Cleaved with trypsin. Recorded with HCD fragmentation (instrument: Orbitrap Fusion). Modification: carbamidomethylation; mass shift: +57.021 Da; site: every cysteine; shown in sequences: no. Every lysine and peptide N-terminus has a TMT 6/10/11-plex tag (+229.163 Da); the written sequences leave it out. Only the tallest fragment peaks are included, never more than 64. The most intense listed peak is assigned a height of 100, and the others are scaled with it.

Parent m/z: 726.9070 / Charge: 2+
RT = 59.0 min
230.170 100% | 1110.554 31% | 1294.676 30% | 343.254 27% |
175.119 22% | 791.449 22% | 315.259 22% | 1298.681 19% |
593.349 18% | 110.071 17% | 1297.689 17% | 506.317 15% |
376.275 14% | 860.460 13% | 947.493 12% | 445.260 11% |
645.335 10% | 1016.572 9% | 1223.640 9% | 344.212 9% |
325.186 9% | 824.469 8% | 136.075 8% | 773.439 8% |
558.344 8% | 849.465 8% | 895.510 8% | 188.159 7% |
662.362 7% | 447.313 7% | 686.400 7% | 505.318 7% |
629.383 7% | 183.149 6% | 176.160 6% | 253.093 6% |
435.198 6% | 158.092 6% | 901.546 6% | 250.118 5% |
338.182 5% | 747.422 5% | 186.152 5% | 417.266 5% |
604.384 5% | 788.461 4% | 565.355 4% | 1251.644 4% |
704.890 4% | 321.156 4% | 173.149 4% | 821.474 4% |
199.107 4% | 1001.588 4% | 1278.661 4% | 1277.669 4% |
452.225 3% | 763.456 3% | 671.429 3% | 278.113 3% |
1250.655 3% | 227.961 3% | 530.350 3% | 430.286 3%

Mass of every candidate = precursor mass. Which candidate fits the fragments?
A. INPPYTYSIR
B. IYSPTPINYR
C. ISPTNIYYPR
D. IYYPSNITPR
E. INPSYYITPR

Selected: B, IYSPTPINYR. The b and y ions that match come to 3 for A, 12 for B, 4 for C, 5 for D and 4 for E.

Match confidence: 99%
Explained peaks: 230.170 intact tag, 1110.554 y9, 343.254 b1, 175.119 y1, 791.449 b5, 315.259 a1, 593.349 b3, 506.317 b2, 860.460 y7, 947.493 y8, 645.335 y5-NH3, 325.186 internal PIN, 136.075 Y immonium, 773.439 b5-H2O, 662.362 y5, 435.198 y3-NH3, 158.092 y1-NH3, 338.182 y2, 565.355 a3, 321.156 y2-NH3, 1001.588 b7, 452.225 y3, 763.456 a5